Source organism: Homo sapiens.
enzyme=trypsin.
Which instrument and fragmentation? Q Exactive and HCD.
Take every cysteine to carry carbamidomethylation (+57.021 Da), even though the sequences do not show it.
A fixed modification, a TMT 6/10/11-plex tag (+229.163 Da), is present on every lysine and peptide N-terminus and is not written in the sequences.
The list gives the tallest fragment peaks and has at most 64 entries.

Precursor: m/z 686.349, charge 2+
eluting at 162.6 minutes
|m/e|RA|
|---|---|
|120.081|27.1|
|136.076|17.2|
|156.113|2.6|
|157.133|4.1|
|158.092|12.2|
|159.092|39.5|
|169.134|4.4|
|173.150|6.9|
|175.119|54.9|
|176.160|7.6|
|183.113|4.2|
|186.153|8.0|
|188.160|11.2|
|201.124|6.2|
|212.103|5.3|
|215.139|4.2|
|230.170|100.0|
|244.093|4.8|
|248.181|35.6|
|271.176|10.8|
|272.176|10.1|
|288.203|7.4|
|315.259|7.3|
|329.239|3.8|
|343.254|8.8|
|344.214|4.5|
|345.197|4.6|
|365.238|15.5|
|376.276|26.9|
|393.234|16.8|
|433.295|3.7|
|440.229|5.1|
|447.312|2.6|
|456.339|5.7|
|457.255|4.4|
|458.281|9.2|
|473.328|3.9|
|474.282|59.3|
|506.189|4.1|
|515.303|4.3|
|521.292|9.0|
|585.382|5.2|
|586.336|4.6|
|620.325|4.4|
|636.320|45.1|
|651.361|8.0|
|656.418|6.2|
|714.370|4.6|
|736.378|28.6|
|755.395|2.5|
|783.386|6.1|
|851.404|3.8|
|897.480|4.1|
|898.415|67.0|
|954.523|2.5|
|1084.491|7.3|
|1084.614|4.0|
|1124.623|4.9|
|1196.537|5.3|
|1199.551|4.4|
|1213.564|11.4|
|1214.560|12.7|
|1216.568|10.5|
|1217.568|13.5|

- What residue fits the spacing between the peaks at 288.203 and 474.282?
  A residue mass of 186.079, that of tryptophan (W), matches the observed gap of 186.079.

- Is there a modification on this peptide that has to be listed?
  Negative.

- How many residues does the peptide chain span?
  8 residues.

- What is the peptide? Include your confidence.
  YQDFDWLR
Certainty: very strong

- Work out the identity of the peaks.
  {"230.170": "cleaved tag", "898.415": "b5+", "474.282": "y3+", "175.119": "y1+", "636.320": "b3+", "159.092": "immonium W", "736.378": "y5+", "120.081": "immonium F", "136.076": "immonium Y", "393.234": "b1+", "365.238": "a1+", "158.092": "y1-NH3+", "271.176": "y2-NH3+", "521.292": "b2+", "288.203": "y2+", "1084.491": "b6+", "783.386": "b4+", "244.093": "internal QD", "457.255": "y3-NH3+", "506.189": "internal QDFD", "851.404": "y6+", "755.395": "a4+"}